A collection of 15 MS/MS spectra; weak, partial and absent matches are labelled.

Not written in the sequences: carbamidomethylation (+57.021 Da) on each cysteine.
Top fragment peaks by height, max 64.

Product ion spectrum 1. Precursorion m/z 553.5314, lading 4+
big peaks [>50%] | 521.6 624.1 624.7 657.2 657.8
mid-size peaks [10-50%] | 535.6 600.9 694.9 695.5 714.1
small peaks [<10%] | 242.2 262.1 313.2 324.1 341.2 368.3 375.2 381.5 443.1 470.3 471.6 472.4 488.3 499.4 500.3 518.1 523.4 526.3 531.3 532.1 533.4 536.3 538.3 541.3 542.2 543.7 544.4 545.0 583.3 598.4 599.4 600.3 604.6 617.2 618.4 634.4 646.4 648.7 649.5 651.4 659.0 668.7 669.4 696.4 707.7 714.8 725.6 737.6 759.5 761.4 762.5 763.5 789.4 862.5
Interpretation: AGLVAEAHACLNELYGSGHIK at M+1 (confidence 98%)
Protein: Eukaryotic translation initiation factor 3 subunit C (CHLRE_04g217550v5, A0A2K3DTD5) | Neutral mass: 2210.096 Da (M+1 peak) | Residues whose order the peaks leave open: A5-L14, G16-K21
Peak assignments:
- 598.4: y6
- 761.4: y7
- 624.1: y17+++
- 657.2: y18+++
- 694.9: y19+++
- 714.1: y20+++
- 242.2: b3
- 341.2: b4
- 599.4: y6 isotope
- 762.5: y7 isotope

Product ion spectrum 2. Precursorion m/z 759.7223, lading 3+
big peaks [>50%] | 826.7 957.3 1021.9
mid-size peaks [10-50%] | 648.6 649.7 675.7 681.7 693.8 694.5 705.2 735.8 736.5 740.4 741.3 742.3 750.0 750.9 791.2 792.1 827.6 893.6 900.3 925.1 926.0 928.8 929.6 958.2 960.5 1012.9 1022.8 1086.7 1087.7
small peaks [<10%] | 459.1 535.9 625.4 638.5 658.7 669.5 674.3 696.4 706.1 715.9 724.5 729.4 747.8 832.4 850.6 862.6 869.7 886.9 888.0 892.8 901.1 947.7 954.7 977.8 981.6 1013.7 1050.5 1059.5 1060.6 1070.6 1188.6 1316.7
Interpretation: AYEGGFATALPKPHNLYEAAR at M+1 (confidence 99%)
Protein: Uncharacterized protein (CHLRE_06g251400v5, A8HYN3) | Neutral mass: 2276.145 Da (M+1 peak) | Residues whose order the peaks leave open: P11-K12, P13-R21
Peak assignments:
- 1070.6: y9
- 535.9: y9++
- 648.6: y11++
- 705.2: y12++
- 740.4: y13++
- 791.2: y14++
- 826.7: y15++
- 900.3: y16++
- 928.8: y17++
- 957.3: y18++
- 638.5: y18+++
- 1021.9: y19++
- 681.7: y19+++
- 735.8: y20+++
- 625.4: b6
- 696.4: b7
- 981.6: b10
- 1188.6: b12-H2O

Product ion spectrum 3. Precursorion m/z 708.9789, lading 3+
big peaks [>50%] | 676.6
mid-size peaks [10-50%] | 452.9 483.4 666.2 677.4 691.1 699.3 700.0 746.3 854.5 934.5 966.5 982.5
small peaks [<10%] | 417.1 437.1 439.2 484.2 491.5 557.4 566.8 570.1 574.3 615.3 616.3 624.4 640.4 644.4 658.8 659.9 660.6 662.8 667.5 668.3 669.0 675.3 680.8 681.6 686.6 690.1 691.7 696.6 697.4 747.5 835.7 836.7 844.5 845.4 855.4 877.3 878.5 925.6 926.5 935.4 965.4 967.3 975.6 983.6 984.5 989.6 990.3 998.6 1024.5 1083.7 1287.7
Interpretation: KQCPNCGPGTFMATHFDR at M+1 (confidence 99%)
Protein: Uncharacterized protein (CHLRE_06g273600v5, A8HVK4) | Neutral mass: 2123.915 Da (M+1 peak) | Residues whose order the peaks leave open: P4-C6, P8-T10, F16-D17
Peak assignments:
- 437.1: y3
- 574.3: y4
- 675.3: y5
- 746.3: y6
- 877.3: y7
- 1024.5: y8
- 640.4: y11++
- 669.0: y12++
- 854.5: y15++
- 934.5: y16++
- 666.2: y17+++
- 417.1: b3
- 845.4: b7
- 624.4: b11++
- 844.5: b15++
- 975.6: b17++
- 966.5: b17-H2O++
- 747.5: y6 isotope

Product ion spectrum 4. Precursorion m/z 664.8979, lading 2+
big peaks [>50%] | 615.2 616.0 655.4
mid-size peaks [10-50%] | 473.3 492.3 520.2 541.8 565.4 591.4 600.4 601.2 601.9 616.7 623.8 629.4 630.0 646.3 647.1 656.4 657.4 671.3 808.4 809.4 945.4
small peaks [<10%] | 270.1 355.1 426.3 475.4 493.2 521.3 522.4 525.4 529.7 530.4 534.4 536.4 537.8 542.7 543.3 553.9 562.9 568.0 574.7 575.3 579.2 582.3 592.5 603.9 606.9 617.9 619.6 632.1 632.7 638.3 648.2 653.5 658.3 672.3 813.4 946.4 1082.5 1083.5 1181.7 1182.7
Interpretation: VVALHHPTGAVVK at M+1 (confidence 99%)
Protein: Dihydrolipoamide acetyltransferase component of pyruvate dehydrogenase complex (CHLRE_04g228350v5, A0A2K3DUS0) | Neutral mass: 1327.781 Da (M+1 peak) | Residues whose order the peaks leave open: P7-V11
Peak assignments:
- 671.3: y7
- 808.4: y8
- 945.4: y9
- 565.4: y11++
- 615.2: y12++
- 270.1: b3
- 520.2: b5
- 657.4: b6
- 1082.5: b11
- 541.8: b11++
- 1181.7: b12
- 591.4: b12++
- 355.1: a4
- 492.3: a5
- 629.4: a6
- 473.3: y5 or y9++
- 655.4: precursor-H2O++
- 521.3: b5 isotope
- 658.3: b6 isotope
- 672.3: y7 isotope
- 809.4: y8 isotope
- 946.4: y9 isotope
- 1083.5: b11 isotope

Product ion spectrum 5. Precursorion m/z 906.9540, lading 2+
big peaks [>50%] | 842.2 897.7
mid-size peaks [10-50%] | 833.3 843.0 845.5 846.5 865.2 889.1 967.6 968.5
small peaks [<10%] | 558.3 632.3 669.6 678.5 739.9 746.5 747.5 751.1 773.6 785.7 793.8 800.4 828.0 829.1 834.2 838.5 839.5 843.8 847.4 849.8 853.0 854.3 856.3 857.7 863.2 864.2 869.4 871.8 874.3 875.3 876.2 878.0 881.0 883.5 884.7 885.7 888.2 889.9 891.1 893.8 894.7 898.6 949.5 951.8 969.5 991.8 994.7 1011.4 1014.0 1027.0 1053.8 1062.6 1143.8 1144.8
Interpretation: EPAANRVNDVSTPGSAAR at M+1 (confidence 35%)
Neutral mass: 1811.893 Da (M+1 peak)
Peak assignments:
- 558.3: y6
- 845.5: y9
- 842.2: y17++
- 967.6: b9
- 949.5: b9-H2O
- 897.7: precursor-H2O++
- 846.5: y9 isotope
- 968.5: b9 isotope

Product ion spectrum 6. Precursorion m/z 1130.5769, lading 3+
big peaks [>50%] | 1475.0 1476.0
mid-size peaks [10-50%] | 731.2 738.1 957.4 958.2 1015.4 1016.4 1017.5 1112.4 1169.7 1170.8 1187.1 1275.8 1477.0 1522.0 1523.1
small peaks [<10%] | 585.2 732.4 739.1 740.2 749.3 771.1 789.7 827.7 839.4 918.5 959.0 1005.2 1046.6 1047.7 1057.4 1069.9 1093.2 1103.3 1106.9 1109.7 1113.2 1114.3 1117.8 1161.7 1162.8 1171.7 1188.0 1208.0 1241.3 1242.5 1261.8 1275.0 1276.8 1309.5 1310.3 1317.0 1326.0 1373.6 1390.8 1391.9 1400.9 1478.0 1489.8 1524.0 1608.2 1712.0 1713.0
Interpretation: GRSPVAYWVPHDIVVGTYDNPTGYVQLIDR at M+2 (confidence 90%)
Neutral mass: 3388.709 Da (M+2 peak) | Residues whose order the peaks leave open: G1-Y7, W8-V9, P10-V14, V15-D19, N20-Q26, L27-R30
Peak assignments:
- 1275.8: y11
- 1187.1: y21++
- 731.2: b7
- 1016.4: b9
- 789.7: b14++
- 958.2: b26+++
- 1373.6: y12-NH3
- 732.4: b7 isotope
- 1017.5: b9 isotope
- 1276.8: y11 isotope

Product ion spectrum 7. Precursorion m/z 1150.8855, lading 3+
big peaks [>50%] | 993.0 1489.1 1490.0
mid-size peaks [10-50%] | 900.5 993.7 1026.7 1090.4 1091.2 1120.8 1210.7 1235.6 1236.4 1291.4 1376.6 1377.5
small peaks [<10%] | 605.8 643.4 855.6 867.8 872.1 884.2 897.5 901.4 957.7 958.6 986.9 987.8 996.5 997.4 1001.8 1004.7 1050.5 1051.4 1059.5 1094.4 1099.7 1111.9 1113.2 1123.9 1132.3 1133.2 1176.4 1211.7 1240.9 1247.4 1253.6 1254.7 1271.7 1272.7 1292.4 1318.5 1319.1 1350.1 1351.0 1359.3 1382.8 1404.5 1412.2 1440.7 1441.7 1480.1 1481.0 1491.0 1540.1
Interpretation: WDATPGAGLTEATPGAN[+0.9840]RWDATPGVGAADATPAAGR (confidence 85%)
Protein: Uncharacterized protein (CHLRE_12g494100v5, A0A2K3D1T9) | Neutral mass: 3449.635 Da | Residues whose order the peaks leave open: W1-A3, P5-G6, G8-E11, A12-T13, P14-D20, A21-T22, P23-V25, A27-D29, A30-R36
Peak assignments:
- 643.4: y7
- 900.5: y10
- 957.7: y11
- 1210.7: y14
- 1382.8: y16
- 1090.4: y23++
- 1376.6: y29++
- 1412.2: y30++
- 1489.1: y32++
- 1540.1: y33++
- 1099.7: b11
- 1271.7: b13
- 1253.6: b13-H2O
- 901.4: y10 isotope
- 958.6: y11 isotope
- 1211.7: y14 isotope
- 1254.7: b13-H2O isotope

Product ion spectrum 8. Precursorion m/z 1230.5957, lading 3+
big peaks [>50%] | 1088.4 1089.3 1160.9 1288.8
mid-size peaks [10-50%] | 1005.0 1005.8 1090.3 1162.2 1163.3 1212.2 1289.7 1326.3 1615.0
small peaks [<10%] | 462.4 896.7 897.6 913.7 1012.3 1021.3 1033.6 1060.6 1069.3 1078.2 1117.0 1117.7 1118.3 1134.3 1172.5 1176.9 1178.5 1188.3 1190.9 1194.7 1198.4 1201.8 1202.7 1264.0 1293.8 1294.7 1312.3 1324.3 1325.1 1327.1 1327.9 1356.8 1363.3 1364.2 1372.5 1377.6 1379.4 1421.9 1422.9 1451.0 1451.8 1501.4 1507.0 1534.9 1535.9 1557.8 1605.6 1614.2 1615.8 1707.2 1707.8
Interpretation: HVGN[+0.9840]LVADGALMMQTGTSDAAILQMETDELLGETR at M+1 (confidence 35%) / HVGNLVADGALMMQ[+0.9840]TGTSDAAILQMETDELLGETR at M+1 (confidence 20%) / HVGNLVADGALMMQTGTSDAAILQMETDELLGETR at M+2 (confidence 15%) / HVGNLVADGALMMQTGTSDAAILQ[+0.9840]METDELLGETR at M+1 (confidence 5%)
The 1 Da shift has two readings: isotope or deamidation.
Neutral mass: 3688.765 Da (M+1 peak)
Peak assignments (top candidate):
- 462.4: y4
- 1033.6: y9
- 1377.6: y25++
- 1078.2: b22++
- 1264.0: b25++
- 1379.4: b27++
- 1501.4: b29++
- 1557.8: b30++
- 1614.2: b31++

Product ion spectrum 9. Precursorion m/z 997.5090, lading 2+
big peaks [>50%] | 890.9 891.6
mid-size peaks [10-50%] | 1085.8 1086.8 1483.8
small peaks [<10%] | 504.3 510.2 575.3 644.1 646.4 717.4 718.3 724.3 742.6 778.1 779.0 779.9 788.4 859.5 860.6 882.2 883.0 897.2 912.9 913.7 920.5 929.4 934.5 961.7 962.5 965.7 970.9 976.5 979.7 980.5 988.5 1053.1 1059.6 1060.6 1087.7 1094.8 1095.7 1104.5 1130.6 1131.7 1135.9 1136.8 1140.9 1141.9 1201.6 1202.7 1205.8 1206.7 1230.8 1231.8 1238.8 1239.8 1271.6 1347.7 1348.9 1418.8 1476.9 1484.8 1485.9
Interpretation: LVPEAPGQAAAEAAAAASQGGR at M+1 (confidence 99%)
Protein: Uncharacterized protein (CHLRE_01g019500v5, A0A2K3E620) | Neutral mass: 1993.003 Da (M+1 peak) | Residues whose order the peaks leave open: L1-V2, P3-E4, P6-Q8, A11-E12, A17-R22
Peak assignments:
- 575.3: y6
- 717.4: y8
- 788.4: y9
- 859.5: y10
- 1059.6: y12
- 1201.6: y14
- 1483.8: y17
- 778.1: y18++
- 890.9: y20++
- 510.2: b5
- 934.5: b10
- 1418.8: b16
- 718.3: y8 isotope
- 860.6: y10 isotope
- 1202.7: y14 isotope
- 1484.8: y17 isotope

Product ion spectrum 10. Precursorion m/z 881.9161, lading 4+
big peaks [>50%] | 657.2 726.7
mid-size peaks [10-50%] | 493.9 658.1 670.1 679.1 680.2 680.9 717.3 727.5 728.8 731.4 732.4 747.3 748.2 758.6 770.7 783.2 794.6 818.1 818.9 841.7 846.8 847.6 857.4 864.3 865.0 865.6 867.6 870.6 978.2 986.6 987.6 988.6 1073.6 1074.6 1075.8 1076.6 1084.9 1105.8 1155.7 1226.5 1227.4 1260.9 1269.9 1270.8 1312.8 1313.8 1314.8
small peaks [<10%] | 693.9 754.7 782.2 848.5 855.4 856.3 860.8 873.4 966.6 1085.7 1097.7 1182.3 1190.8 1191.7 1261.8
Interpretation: KDETTPAQGDNAQPAQLEEGEVAASPSAPSVDDAK at M+1 (confidence 50%)
Neutral mass: 3523.635 Da (M+1 peak)
Peak assignments:
- 731.4: y7
- 986.6: y10
- 493.9: y10++
- 1073.6: y11
- 1084.9: y22++
- 679.1: b13++
- 1105.8: b21++
- 1190.8: b23++
- 1226.5: b24++
- 1269.9: b25++
- 987.6: y10 isotope

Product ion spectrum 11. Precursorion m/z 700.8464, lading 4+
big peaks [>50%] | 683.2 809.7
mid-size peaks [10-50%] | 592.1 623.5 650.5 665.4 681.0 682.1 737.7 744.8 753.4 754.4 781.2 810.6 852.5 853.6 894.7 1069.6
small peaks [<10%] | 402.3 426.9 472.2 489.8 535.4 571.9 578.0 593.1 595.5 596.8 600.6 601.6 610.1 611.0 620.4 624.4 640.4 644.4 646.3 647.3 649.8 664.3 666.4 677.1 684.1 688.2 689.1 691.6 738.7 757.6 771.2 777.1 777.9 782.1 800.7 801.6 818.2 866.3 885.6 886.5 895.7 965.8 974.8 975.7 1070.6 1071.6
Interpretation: AGLDDPAIVCGIGSINGTPFMMIGHQK at M+1 (confidence 65%) / AGLDDPAIVCGIGSIN[+0.9840]GTPFMMIGHQK (confidence 30%)
The 1 Da shift has two readings: isotope or deamidation.
Protein: acetyl-CoA carboxytransferase (CHLRE_12g519100v5, A8J646) | Neutral mass: 2799.356 Da (M+1 peak)
Peak assignments (top candidate):
- 681.0: y12++
- 737.7: y13++
- 781.2: y14++
- 809.7: y15++
- 578.0: y16+++
- 894.7: y17++
- 596.8: y17+++
- 974.8: y18++
- 683.2: y19+++
- 744.8: y21+++
- 472.2: b5
- 640.4: b7
- 753.4: b8
- 852.5: b9
- 1069.6: b11
- 592.1: b12++
- 754.4: b8 isotope

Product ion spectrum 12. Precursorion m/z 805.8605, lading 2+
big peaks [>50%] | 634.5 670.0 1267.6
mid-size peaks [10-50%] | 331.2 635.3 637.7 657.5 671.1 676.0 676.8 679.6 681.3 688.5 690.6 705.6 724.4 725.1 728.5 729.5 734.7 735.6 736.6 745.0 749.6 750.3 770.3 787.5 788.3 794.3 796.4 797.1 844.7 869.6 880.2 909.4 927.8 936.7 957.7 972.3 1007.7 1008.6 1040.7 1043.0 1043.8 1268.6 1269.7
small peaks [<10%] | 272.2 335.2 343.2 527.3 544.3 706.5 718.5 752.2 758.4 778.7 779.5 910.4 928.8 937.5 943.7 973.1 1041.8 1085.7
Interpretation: SLAAPNFDLCADCR at M+1 (confidence 99%)
Protein: ZZ-type domain-containing protein (CHLRE_05g240500v5, A0A2K3DT58) | Neutral mass: 1609.706 Da (M+1 peak) | Residues whose order the peaks leave open: S1-L2, P5-F7, C10-D12, C13-R14
Peak assignments:
- 335.2: y2
- 681.3: y5
- 794.3: y6
- 909.4: y7
- 1267.6: y10
- 634.5: y10++
- 670.0: y11++
- 705.6: y12++
- 272.2: b3
- 343.2: b4
- 796.4: precursor-H2O++
- 910.4: y7 isotope
- 1268.6: y10 isotope

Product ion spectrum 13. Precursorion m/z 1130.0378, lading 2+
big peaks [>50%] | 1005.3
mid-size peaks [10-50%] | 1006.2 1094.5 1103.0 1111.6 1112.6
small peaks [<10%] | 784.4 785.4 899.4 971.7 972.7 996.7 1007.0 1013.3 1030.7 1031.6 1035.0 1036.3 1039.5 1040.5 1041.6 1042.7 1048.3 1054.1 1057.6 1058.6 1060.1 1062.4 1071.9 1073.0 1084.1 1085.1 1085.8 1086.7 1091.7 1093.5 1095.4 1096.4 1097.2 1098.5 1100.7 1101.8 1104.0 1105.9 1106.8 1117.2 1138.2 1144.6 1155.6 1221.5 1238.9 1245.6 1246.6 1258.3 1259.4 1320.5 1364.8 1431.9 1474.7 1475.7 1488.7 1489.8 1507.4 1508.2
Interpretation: WQNPLMGWTSSADPLENVGR at M+1 (confidence 90%)
Neutral mass: 2258.061 Da (M+1 peak) | Residues whose order the peaks leave open: W1-M6, G7-W8, S10-A12, P14-R20
Peak assignments:
- 784.4: y7
- 899.4: y8
- 1144.6: y11
- 1245.6: y12
- 1488.7: y14
- 1474.7: b13
- 1039.5: y10-H2O
- 1040.5: y10-NH3
- 785.4: y7 isotope
- 1246.6: y12 isotope
- 1475.7: b13 isotope
- 1489.8: y14 isotope

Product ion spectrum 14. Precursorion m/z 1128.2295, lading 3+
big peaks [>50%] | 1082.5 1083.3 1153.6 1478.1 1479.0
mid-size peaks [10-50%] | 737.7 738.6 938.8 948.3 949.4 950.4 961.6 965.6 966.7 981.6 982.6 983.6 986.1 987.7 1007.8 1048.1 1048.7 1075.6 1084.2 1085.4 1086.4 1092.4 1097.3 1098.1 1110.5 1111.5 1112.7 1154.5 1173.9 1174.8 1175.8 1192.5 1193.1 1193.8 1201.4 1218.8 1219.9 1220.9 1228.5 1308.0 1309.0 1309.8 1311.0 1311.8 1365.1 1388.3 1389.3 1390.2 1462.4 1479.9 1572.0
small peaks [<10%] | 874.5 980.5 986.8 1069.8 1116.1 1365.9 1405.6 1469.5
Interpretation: QLWPELCASQGVHPQTPASNAQPN[+0.9840]TPAAAALR (confidence 55%) / QLWPELCASQGVHPQTPASNAQ[+0.9840]PNTPAAAALR (confidence 15%) / QLWPELCASQGVHPQTPASN[+0.9840]AQPNTPAAAALR (confidence 5%)
Same sequence; the site is what is uncertain.
Neutral mass: 3381.667 Da
Peak assignments (top candidate):
- 1110.5: y11
- 1007.8: y20++
- 1193.1: y24++
- 1228.5: y25++
- 1309.0: y26++
- 1365.1: y27++
- 1478.1: y29++
- 986.1: y29+++
- 965.6: b17++
- 1201.4: b22++
- 1048.1: y30+++ or y21-H2O++
- 1111.5: y11 isotope

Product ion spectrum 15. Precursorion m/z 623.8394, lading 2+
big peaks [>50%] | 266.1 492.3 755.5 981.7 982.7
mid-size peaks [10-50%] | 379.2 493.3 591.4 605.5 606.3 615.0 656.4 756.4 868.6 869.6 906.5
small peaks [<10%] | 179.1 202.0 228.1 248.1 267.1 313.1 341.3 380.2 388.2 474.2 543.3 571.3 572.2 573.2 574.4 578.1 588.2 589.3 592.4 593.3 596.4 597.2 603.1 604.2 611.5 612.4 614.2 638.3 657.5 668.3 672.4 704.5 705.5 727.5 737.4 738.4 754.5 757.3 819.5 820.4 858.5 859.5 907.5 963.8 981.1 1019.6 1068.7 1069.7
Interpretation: AGVISDLVLLSC (confidence 99%)
Protein: acetylglutamate kinase (CHLRE_01g015000v5, A8HPI1) | Neutral mass: 1245.664 Da | Residues whose order the peaks leave open: A1-V3
Peak assignments:
- 179.1: y1
- 266.1: y2
- 379.2: y3
- 492.3: y4
- 591.4: y5
- 704.5: y6
- 819.5: y7
- 906.5: y8
- 228.1: b3
- 341.3: b4
- 543.3: b6
- 656.4: b7
- 755.5: b8
- 868.6: b9
- 981.7: b10
- 1068.7: b11
- 248.1: y2-H2O
- 474.2: y4-H2O
- 638.3: b7-H2O
- 737.4: b8-H2O
- 727.5: a8
- 615.0: precursor-H2O++
- 380.2: y3 isotope
- 493.3: y4 isotope
- 592.4: y5 isotope
- 657.5: b7 isotope
- 738.4: b8-H2O isotope
- 756.4: b8 isotope
- 869.6: b9 isotope
- 907.5: y8 isotope
- 982.7: b10 isotope
- 1069.7: b11 isotope

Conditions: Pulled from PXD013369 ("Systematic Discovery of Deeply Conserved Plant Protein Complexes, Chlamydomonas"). The sample analysed here came from Chlamydomonas reinhardtii. Co-fractionation mass spectrometry (CF-MS) of Chlamydomonas reinhardtii native protein extracts, used to find conserved plant protein complexes. Whole-organism extract of strain UTEX 90 was separated by size exclusion and by ion exchange chromatography. An attempted nuclear extract of the cell-wall-less strain UTEX 2337 was separated by size exclusion. Each fraction was analysed by LC-MS/MS. The digesting enzyme was trypsin. Expect fragment mass errors of up to 0.5 m/z.